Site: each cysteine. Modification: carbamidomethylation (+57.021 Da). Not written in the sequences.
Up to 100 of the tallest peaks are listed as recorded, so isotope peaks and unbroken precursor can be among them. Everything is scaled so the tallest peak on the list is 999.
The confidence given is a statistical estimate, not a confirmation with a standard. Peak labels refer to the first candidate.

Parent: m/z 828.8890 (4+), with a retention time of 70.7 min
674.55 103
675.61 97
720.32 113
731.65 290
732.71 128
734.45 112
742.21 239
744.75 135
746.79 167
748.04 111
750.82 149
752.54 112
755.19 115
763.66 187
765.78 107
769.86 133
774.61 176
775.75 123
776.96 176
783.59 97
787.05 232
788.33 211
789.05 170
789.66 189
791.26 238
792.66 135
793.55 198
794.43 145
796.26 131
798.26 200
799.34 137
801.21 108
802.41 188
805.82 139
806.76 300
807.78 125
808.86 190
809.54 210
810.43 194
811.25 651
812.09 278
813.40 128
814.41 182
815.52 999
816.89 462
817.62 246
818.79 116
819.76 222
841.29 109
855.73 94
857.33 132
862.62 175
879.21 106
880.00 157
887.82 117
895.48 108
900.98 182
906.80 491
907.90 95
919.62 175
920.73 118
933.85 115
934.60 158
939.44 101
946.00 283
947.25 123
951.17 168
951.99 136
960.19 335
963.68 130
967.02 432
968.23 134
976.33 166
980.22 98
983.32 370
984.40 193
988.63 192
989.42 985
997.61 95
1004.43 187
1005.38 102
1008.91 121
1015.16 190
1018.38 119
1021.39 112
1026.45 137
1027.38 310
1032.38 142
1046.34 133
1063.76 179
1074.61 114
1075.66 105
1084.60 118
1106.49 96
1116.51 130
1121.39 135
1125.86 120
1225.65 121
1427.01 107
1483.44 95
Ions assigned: y6+ (674.55), y7+ (731.65), y8+ (862.62), y9+ (919.62), y11+ (1063.76), b17++ (989.42), b20++ (1074.61), b24++ (1225.65), y7+ isotope (732.71), y9+ isotope (920.73)
Likeliest peptide: EAESCDCLQGFQLTHSLGGGTGSGMGTLLISK with an M+1 precursor
Probability: 0.55
Alternative assignments: EAESCDCLQGFQ[Deamidated]LTHSLGGGTGSGMGTLLISK (prob. 0.10)
Measured neutral mass: 3311.527 Da (M+1 peak)

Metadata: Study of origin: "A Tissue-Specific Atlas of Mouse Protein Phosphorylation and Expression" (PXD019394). The sample analysed here came from Mus musculus. Experimental condition: run type: fraction series; material: brain; extract: whole proteome, in-gel tryptic digest; fraction: 11. The protein sample was treated with trypsin for digestion. MS instrument: LTQ Orbitrap | fragmentation: CID. Fragment m/z values are accurate only to about 0.5.